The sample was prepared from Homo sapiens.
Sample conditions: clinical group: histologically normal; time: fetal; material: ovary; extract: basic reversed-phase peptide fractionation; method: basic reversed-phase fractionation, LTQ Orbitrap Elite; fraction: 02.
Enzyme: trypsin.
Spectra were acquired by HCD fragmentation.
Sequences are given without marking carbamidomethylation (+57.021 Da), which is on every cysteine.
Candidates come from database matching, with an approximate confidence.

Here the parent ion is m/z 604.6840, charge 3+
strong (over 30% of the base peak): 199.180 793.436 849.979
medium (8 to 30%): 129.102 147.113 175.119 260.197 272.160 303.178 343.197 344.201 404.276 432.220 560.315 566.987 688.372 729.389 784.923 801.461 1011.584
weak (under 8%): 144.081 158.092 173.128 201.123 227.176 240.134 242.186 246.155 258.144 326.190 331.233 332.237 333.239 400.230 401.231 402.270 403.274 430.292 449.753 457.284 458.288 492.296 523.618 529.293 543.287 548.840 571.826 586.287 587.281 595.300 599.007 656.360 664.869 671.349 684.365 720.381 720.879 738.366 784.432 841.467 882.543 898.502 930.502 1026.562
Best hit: IIKERELELQKEQR, 99%
Molecular formula: C78H138N24O25
Theoretical neutral mass: 1811.0265 Da
Source protein: Spectrin alpha chain, non-erythrocytic 1 (SPTAN1, Q13813)
Residues: 2185-2198
Observed mass: 1811.030 Da
Fragment matches: [(793.436, "y12^2"), (849.979, "y13^2"), (199.180, "a2"), (303.178, "y2"), (784.923, "y12-17^2"), (560.315, "y4"), (688.372, "y5"), (175.119, "y1"), (729.389, "y11^2"), (566.987, "y13^3"), (1011.584, "b8"), (801.461, "y6"), (432.220, "y3"), (529.293, "y12^3"), (664.869, "y10^2"), (841.467, "y13-17^2"), (227.176, "b2"), (240.134, "int KE-18"), (401.231, "y6^2"), (599.007, "prec-17^3"), (930.502, "y7"), (784.432, "y6-17"), (242.186, "int IK"), (1026.562, "y8-17"), (882.543, "b7"), (158.092, "y1-17"), (258.144, "int KE"), (656.360, "y10-17^2"), (543.287, "y4-17"), (720.879, "y11-17^2"), (720.381, "y11-18^2"), (671.349, "y5-17")]